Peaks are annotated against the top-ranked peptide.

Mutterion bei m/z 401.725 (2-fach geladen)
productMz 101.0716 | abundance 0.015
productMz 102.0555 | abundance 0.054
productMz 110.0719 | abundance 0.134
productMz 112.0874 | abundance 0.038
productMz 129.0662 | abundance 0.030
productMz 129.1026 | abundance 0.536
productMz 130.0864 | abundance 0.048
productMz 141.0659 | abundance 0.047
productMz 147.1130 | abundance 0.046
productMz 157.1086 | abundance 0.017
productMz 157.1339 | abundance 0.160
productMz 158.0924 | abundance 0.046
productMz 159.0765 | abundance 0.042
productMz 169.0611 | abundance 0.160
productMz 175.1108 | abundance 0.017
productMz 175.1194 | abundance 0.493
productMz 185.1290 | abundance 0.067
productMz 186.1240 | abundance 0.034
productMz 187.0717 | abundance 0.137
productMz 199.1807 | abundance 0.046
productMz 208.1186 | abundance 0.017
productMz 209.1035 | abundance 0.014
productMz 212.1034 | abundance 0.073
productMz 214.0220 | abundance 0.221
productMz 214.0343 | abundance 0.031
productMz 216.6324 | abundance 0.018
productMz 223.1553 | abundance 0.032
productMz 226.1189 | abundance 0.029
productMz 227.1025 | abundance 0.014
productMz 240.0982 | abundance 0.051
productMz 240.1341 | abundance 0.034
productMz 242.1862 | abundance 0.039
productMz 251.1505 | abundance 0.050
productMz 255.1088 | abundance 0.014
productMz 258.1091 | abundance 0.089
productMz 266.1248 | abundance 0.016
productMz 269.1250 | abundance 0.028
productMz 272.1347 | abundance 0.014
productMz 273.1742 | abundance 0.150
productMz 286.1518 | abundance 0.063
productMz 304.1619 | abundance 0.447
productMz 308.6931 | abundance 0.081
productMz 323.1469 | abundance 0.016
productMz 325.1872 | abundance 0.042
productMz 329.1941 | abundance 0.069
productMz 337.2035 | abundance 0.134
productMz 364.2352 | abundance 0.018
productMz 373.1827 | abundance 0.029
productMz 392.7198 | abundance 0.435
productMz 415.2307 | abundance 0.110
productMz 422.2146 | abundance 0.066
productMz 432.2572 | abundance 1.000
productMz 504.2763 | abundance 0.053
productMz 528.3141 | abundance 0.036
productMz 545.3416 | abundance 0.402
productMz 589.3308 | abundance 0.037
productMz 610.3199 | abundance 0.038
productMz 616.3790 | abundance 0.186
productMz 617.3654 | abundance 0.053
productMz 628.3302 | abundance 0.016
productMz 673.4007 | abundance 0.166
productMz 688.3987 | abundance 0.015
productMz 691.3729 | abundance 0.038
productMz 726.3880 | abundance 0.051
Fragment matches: int GA-CO (101.0716), a1 (102.0555), immonium R-NH3 (112.0874), int GA (129.0662), y1-H2O (157.1086), int AL-CO (157.1339), y1-NH3 (158.0924), a2 (159.0765), b2-H2O (169.0611), y1 (175.1194), int AL (185.1290), b2 (187.0717), b3-H2O (240.0982), int LK (242.1862), b3 (258.1091), y4++ (273.1742), y2-H2O (286.1518), y2 (304.1619), y5++ (308.6931), y6++ (337.2035), precursor-H2O++ (392.7198), y3-NH3 (415.2307), y3 (432.2572), y4-NH3 (528.3141), y4 (545.3416), b6-H2O (610.3199), y5 (616.3790), b6 (628.3302), y6 (673.4007)
First choice: EGALKER
Match confidence: confident
Also possible: none
Mods: none
Molecular formula: C33H59N11O12
Calculated monoisotopic mass: 801.4345 Da
Cleavages seen: 6 of 6
From protein: MICOS complex subunit MIC60 (IMMT, Q16891)
Residues: 278-284
Specificity: one end was not made by the enzyme

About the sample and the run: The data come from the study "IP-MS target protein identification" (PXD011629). Sample conditions: material: SDS-PAGE gel band of immunoprecipitate; treatment: immunoprecipitation with monoclonal antibody; extract: antibody pull-down, in-gel digest. The protein sample was treated with trypsin for digestion. Precursor fragmentation: HCD.